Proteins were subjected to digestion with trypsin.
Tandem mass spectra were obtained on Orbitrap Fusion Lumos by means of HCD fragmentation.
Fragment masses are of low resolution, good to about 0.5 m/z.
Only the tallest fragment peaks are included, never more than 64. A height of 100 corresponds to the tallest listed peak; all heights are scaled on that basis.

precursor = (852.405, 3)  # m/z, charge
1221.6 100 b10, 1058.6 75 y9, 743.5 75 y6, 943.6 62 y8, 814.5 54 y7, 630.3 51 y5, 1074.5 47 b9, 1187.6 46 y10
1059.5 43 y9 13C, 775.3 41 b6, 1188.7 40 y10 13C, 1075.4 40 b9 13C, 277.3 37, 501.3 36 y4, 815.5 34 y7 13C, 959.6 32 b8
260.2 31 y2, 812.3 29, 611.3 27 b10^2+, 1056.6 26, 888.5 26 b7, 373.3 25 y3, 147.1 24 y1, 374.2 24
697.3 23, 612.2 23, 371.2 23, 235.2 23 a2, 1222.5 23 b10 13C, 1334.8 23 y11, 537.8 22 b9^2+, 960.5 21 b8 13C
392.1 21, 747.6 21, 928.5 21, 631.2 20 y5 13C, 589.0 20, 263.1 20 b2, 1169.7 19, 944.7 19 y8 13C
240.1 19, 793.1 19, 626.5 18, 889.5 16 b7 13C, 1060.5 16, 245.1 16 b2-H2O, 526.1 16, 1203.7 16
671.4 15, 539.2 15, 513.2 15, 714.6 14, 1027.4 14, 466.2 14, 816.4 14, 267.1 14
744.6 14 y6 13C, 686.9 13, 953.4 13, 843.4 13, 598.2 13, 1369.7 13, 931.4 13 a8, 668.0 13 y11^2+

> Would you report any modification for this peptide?
No modification to report.

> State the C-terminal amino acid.
Lysine (K)

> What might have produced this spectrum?
  FDPDHYLADFFEDEAIEQILK, 0.99